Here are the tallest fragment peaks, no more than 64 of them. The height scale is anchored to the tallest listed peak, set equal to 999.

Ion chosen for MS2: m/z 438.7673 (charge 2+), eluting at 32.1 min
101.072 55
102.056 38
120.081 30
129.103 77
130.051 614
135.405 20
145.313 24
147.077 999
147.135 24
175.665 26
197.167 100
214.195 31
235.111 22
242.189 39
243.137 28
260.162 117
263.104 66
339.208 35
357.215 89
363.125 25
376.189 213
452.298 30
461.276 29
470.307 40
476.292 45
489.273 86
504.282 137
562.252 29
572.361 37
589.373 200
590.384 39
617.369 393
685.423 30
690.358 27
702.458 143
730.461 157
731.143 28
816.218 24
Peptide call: KLDFLIQ
How sure: strong, 95%
Modifications: none; Chemical formula: C42H69N9O11; Theoretical neutral mass: 875.5117 Da; Cleavages seen: 5 of 6; Measured neutral mass: 875.520 Da; Cleavage: one end was not made by the enzyme; Order not fixed by the main ion series: K1-L2
Assigned peaks:
101.072 55 [immonium Q]
102.056 38 [unknown]
120.081 30 [immonium F]
129.103 77 [unknown]
130.051 614 [y1-NH3]
135.405 20 [unknown]
145.313 24 [unknown]
147.077 999 [y1]
147.135 24 [unknown]
175.665 26 [unknown]
197.167 100 [unknown]
214.195 31 [a2]
235.111 22 [internal DF-CO]
242.189 39 [b2]
243.137 28 [y2-NH3]
260.162 117 [y2]
263.104 66 [internal DF]
339.208 35 [b3-H2O]
357.215 89 [b3]
363.125 25 [unknown]
376.189 213 [internal LDF]
452.298 30 [unknown]
461.276 29 [unknown]
470.307 40 [unknown]
476.292 45 [a4]
489.273 86 [internal LDFL]
504.282 137 [b4]
562.252 29 [unknown]
572.361 37 [unknown]
589.373 200 [a5]
590.384 39 [unknown]
617.369 393 [b5]
685.423 30 [unknown]
690.358 27 [unknown]
702.458 143 [a6]
730.461 157 [b6]
731.143 28 [unknown]
816.218 24 [unknown]

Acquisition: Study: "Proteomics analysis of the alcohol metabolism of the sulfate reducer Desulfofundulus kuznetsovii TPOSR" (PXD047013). Sample: Desulfofundulus sp. TPOSR. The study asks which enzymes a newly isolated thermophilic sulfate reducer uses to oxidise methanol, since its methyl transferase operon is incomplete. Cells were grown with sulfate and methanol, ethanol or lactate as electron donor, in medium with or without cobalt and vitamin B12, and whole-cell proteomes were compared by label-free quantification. The sample: strain: TPOSR (DSM 110707); genome: GCF_011393055.1; material: cells; treatment: methanol (20 mM) as electron donor; time: mid-exponential phase. Proteins were proteolysed with trypsin. Instrument: Orbitrap Exploris 480; fragmentation: HCD.